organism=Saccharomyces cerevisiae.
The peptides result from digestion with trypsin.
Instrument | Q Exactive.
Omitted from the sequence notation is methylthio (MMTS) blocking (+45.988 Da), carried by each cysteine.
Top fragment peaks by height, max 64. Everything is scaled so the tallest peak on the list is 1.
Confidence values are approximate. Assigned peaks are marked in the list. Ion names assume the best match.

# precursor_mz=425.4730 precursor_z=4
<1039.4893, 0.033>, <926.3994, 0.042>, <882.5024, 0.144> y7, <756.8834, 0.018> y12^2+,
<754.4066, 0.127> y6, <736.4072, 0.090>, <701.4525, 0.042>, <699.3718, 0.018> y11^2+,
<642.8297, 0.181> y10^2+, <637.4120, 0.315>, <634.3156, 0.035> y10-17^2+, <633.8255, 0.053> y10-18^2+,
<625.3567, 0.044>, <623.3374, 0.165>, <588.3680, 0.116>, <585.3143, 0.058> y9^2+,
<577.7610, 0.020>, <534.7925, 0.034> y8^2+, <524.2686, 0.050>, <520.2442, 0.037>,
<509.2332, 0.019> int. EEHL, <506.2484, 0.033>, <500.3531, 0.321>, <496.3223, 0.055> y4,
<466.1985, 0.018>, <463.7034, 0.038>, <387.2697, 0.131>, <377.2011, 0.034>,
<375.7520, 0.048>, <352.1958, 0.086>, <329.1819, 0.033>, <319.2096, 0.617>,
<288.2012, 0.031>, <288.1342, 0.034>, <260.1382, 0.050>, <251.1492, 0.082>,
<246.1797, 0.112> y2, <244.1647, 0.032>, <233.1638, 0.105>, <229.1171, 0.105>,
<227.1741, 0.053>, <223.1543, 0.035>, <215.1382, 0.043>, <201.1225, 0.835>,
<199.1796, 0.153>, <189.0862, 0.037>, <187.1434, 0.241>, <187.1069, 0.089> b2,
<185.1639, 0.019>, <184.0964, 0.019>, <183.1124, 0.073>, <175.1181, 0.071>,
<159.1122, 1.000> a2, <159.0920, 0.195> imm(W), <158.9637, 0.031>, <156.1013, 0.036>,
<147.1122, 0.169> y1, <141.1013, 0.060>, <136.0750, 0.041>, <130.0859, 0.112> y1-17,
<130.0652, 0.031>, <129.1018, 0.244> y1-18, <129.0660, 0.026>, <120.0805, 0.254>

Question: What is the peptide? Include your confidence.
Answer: SVDLDTWKEEHLVK
Conf.: near certain
Next best: none

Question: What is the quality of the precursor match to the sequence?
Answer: The theoretical m/z is 425.4729, which gives an error of +0.3 ppm.

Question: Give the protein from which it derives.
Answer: ADP-ribosylation factor GTPase-activating protein effector protein 2 (AGE2, P40529), residues 63 to 76.

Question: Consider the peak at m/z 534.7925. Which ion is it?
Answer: m/z 534.7925 is y8^2+: the last 8 residues (WKEEHLVK), charge 2+.

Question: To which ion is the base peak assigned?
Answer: The m/z 159.1122 peak is a2, meaning the first 2 residues (SV), charge 1+, minus CO.